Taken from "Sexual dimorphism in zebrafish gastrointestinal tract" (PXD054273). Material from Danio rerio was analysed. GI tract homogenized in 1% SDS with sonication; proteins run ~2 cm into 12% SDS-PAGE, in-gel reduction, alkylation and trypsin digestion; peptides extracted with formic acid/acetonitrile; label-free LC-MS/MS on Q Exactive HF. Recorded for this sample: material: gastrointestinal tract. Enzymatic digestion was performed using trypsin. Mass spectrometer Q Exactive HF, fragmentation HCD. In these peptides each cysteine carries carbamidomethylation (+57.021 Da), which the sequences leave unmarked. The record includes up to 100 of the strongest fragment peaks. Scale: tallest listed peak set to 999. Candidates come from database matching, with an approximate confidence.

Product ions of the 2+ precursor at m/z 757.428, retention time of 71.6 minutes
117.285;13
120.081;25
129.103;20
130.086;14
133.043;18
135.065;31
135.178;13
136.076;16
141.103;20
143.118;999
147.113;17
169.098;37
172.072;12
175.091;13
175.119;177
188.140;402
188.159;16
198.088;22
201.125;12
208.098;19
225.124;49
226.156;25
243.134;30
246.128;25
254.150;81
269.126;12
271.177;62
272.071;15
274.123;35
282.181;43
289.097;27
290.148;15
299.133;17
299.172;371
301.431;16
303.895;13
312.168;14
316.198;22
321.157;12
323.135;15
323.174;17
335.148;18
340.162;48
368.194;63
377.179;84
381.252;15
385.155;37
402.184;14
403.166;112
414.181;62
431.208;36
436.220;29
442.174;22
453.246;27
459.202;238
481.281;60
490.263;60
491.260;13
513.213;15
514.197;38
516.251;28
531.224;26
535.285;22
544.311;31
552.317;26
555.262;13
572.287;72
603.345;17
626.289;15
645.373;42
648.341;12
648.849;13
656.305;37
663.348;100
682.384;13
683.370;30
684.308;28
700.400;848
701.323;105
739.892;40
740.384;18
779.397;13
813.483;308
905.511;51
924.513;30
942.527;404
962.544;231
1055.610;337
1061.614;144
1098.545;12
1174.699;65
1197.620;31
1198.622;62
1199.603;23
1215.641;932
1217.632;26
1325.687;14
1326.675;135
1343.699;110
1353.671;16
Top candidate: GNPALVGFITGIQAR
Estimated confidence: 90%
Modifications: none
Formula: C68H112N20O19
Calculated mass: 1512.8413 Da
Share of listed intensity explained: 11%
Source protein: Amine oxidase (si:ch211-127i16.2, A0A8M9Q381)
Location: 345-359
Species: Danio rerio
Identified fragments: y9 = 962.54, y1 = 175.12, y10 = 1061.61, y11 = 1174.70, y8 = 905.51, b4 = 340.16, y6 = 645.37, b5-NH3 = 436.22, b5 = 453.25, b6 = 552.32, F immonium = 120.08, b6-NH3 = 535.29, b4-NH3 = 323.14, a4 = 312.17, b2 = 172.07, b3 = 269.13